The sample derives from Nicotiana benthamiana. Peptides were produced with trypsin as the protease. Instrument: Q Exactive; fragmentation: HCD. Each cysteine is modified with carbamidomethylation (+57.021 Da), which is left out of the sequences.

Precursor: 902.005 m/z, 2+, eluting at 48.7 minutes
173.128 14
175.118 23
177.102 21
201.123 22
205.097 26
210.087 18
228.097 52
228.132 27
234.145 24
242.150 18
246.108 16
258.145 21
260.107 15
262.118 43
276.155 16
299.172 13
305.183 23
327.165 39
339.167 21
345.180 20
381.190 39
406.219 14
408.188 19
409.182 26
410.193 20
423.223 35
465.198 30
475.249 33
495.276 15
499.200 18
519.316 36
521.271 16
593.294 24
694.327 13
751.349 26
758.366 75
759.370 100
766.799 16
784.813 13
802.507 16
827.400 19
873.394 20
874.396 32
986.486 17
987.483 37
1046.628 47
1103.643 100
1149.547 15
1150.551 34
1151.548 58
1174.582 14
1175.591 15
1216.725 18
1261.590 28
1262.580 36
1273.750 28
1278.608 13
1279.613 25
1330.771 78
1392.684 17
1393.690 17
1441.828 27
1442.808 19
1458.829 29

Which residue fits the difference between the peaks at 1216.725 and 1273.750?
Subtraction gives 57.025, which matches the residue mass of glycine (G) (57.021).

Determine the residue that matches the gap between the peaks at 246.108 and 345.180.
Gap 99.072: valine (V), residue mass 99.068.

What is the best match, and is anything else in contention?
GSTVQGGLGPFGLITLASK (0.99)

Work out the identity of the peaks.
{"b3-H2O": 228.10, "internal GGL": 228.13, "y2": 234.15, "b3": 246.11, "y3": 305.18, "b4-H2O": 327.17, "b4": 345.18, "y5": 519.32, "y8": 802.51, "y10": 1046.63, "y11": 1103.64, "y12": 1216.73, "y13": 1273.75, "y14": 1330.77, "y15": 1458.83}

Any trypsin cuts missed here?
Missed cleavages: none.

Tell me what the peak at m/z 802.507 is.
m/z 802.507 is labelled y8, which refers to the last 8 residues (GLITLASK), charge 1+.

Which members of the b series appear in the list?
b3 and b4.

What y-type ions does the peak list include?
y2, y3, y5, y8, y10, y11, y12, y13, y14 and y15.